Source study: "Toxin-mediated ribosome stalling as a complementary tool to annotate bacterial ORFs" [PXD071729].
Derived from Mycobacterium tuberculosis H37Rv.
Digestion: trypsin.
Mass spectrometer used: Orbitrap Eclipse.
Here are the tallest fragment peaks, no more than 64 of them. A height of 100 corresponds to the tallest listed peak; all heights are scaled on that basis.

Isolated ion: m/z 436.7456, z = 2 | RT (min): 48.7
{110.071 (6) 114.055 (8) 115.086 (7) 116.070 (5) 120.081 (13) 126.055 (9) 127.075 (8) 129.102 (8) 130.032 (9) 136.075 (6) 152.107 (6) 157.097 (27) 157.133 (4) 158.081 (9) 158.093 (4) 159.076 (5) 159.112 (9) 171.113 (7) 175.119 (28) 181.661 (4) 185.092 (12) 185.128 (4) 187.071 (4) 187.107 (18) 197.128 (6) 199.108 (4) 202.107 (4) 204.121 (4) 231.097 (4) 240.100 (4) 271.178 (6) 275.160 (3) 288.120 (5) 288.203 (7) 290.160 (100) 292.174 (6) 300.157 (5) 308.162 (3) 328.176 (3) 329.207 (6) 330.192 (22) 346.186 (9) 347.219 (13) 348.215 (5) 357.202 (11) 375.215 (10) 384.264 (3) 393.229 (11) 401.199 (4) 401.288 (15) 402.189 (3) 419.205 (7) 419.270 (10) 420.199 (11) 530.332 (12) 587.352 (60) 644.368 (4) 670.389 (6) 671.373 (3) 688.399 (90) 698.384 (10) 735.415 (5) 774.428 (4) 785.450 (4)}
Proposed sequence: SPTGELLR, confident
Theoretical neutral mass: 871.4763 Da
Bond coverage: 7 of 7
Source protein: NAD-specific glutamate dehydrogenase (gdh, O53203)
Neutral mass: 871.477 Da
Order not shown by the fragments: none
Labelled peaks:
{110.071 (6)[n/a] 114.055 (8)[n/a] 115.086 (7)[n/a] 116.070 (5)[n/a] 120.081 (13)[n/a] 126.055 (9)[n/a] 127.075 (8)[n/a] 129.102 (8)[n/a] 130.032 (9)[n/a] 136.075 (6)[n/a] 152.107 (6)[n/a] 157.097 (27)[a(2)] 157.133 (4)[n/a] 158.081 (9)[n/a] 158.093 (4)[y(1)-17] 159.076 (5)[int. TG] 159.112 (9)[n/a] 171.113 (7)[int. PT-28] 175.119 (28)[y(1)] 181.661 (4)[n/a] 185.092 (12)[b(2)] 185.128 (4)[n/a] 187.071 (4)[int. GE] 187.107 (18)[n/a] 197.128 (6)[n/a] 199.108 (4)[int. PT] 202.107 (4)[n/a] 204.121 (4)[n/a] 231.097 (4)[n/a] 240.100 (4)[n/a] 271.178 (6)[y(2)-17] 275.160 (3)[n/a] 288.120 (5)[int. TGE] 288.203 (7)[y(2)] 290.160 (100)[n/a] 292.174 (6)[n/a] 300.157 (5)[int. GEL] 308.162 (3)[n/a] 328.176 (3)[n/a] 329.207 (6)[n/a] 330.192 (22)[n/a] 346.186 (9)[n/a] 347.219 (13)[n/a] 348.215 (5)[n/a] 357.202 (11)[n/a] 375.215 (10)[n/a] 384.264 (3)[y(3)-17] 393.229 (11)[y(7)^2] 401.199 (4)[n/a] 401.288 (15)[y(3)] 402.189 (3)[n/a] 419.205 (7)[n/a] 419.270 (10)[n/a] 420.199 (11)[n/a] 530.332 (12)[y(4)] 587.352 (60)[y(5)] 644.368 (4)[n/a] 670.389 (6)[y(6)-18] 671.373 (3)[y(6)-17] 688.399 (90)[y(6)] 698.384 (10)[n/a] 735.415 (5)[n/a] 774.428 (4)[n/a] 785.450 (4)[y(7)]}